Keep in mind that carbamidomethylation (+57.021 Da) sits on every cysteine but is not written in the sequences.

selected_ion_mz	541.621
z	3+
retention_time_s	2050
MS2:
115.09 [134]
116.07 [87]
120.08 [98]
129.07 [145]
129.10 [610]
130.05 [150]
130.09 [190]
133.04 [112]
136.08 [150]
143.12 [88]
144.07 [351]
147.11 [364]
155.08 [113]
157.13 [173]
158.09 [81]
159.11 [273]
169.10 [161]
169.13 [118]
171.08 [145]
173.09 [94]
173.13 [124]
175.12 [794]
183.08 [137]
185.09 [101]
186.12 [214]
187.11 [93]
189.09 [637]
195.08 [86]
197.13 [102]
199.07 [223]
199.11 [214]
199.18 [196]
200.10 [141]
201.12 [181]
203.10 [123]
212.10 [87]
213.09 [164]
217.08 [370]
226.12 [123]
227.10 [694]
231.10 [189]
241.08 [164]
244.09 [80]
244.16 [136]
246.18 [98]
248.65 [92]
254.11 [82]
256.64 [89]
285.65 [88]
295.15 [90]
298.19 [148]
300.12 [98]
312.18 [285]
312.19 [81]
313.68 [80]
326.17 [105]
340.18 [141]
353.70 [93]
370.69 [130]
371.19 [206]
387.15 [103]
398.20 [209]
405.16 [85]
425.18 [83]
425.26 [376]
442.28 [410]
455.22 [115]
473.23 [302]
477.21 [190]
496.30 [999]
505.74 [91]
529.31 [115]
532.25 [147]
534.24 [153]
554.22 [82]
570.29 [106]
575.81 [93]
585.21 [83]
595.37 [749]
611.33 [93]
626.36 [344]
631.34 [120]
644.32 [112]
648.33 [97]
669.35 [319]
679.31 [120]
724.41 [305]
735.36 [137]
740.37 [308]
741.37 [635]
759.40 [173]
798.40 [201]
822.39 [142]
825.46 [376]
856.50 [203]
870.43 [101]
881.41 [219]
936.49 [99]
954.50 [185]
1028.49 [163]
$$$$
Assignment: DTGKAPVETEVAIHR
Confidence: firm
Chemical formula: C69H115N21O24 | Calculated monoisotopic mass: 1621.8424 Da | Explained intensity: 38% | Stretches of unproven order: D1-T2, G3-K4
Fragment ions:
175.12: y1
312.18: y2
425.26: y3
496.30: y4
248.65: y4++
595.37: y5
298.19: y5++
724.41: y6
825.46: y7
954.50: y8
575.81: y10++
611.33: y11++
217.08: b2
473.23: b5
570.29: b6
285.65: b6++
669.35: b7
798.40: b8
1028.49: b10
158.09: y1-NH3
295.15: y2-NH3
353.70: y6-H2O++
936.49: y8-H2O
199.07: b2-H2O
455.22: b5-H2O
505.74: b10-H2O++
189.09: a2
326.17: PVE internal

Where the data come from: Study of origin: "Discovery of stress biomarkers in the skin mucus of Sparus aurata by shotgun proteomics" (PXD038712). Species: Sparus aurata. Conditions of this sample: material: skin mucus; treatment: hypoxia. The protein sample was treated with trypsin for digestion. Instrument of acquisition: Q Exactive.